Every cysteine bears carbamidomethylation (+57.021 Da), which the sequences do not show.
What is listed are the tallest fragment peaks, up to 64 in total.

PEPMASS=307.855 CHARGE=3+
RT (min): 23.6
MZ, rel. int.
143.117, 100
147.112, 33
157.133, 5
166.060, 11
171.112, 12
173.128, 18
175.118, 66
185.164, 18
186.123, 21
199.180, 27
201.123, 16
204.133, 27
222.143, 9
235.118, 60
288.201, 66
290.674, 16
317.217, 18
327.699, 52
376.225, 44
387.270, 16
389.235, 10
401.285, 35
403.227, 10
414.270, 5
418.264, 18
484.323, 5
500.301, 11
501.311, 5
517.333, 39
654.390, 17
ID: AVPHVTIGK
Match confidence: 0.99
Modified residues: none | Formula: C42H72N12O11 | Theoretical neutral mass: 920.5444 Da | Cleavages seen: 7 of 8 | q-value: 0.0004
Annotation: 143.12 = a2; 147.11 = y1; 171.11 = b2; 186.12 = y2-H2O; 201.12 = y4-NH3^2+; 204.13 = y2; 235.12 = internal-PH; 317.22 = y3; 327.70 = y6^2+; 376.23 = y7^2+; 418.26 = y4; 500.30 = y5-NH3; 517.33 = y5; 654.39 = y6

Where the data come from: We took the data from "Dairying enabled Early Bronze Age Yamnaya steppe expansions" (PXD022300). Experimental condition: organism: Homo sapiens; material: dental calculus (ancient). Digestion of the proteins employed trypsin. For these measurements the instrument was Q Exactive HF.